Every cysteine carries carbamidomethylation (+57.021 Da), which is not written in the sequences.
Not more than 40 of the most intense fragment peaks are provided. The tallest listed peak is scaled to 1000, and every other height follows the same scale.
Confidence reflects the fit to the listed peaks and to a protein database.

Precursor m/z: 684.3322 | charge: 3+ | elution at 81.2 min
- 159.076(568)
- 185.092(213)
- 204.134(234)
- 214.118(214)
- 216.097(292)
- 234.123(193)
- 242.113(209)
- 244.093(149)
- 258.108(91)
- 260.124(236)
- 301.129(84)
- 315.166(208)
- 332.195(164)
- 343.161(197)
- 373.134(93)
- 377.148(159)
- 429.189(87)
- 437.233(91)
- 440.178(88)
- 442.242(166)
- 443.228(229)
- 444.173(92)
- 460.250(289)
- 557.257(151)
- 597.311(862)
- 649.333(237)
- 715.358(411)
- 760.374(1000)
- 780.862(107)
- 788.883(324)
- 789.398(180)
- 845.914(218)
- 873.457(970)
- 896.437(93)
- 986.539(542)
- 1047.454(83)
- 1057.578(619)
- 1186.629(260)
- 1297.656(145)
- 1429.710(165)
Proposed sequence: TGTTNFDQEALLYHQQGK, confident
Modifications: none; Elemental formula: C89H135N25O31; Share of listed intensity explained: 86%; Source protein: NADP-dependent malic enzyme (B9G79_09885, A0A1Z3N8R4); Species: Bdellovibrio bacteriovorus
Peak labels:
- 159.076(568) <b2>
- 185.092(213) <none>
- 204.134(234) <y2>
- 214.118(214) <none>
- 216.097(292) <internal-TN>
- 234.123(193) <none>
- 242.113(209) <b3-H2O>
- 244.093(149) <internal-DQ>
- 258.108(91) <internal-QE>
- 260.124(236) <b3>
- 301.129(84) <internal-YH>
- 315.166(208) <y3-NH3>
- 332.195(164) <y3>
- 343.161(197) <b4-H2O>
- 373.134(93) <internal-DQE>
- 377.148(159) <internal-NFD>
- 429.189(87) <internal-YHQ>
- 437.233(91) <y7^2>
- 440.178(88) <none>
- 442.242(166) <y4-H2O>
- 443.228(229) <y4-NH3>
- 444.173(92) <internal-DQEA>
- 460.250(289) <y4>
- 557.257(151) <none>
- 597.311(862) <y5>
- 649.333(237) <y11-NH3^2>
- 715.358(411) <y12^2>
- 760.374(1000) <y6>
- 780.862(107) <none>
- 788.883(324) <none>
- 789.398(180) <none>
- 845.914(218) <y14^2>
- 873.457(970) <y7>
- 896.437(93) <y15^2>
- 986.539(542) <y8>
- 1047.454(83) <none>
- 1057.578(619) <y9>
- 1186.629(260) <y10>
- 1297.656(145) <y11-NH3>
- 1429.710(165) <y12>

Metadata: Recorded for this sample: organism: Bdellovibrio bacteriovorus; material: cells; extract: whole cell extract; method: Q Exactive, HCD, 120 min gradient. Digested with trypsin. Precursors were fragmented using HCD.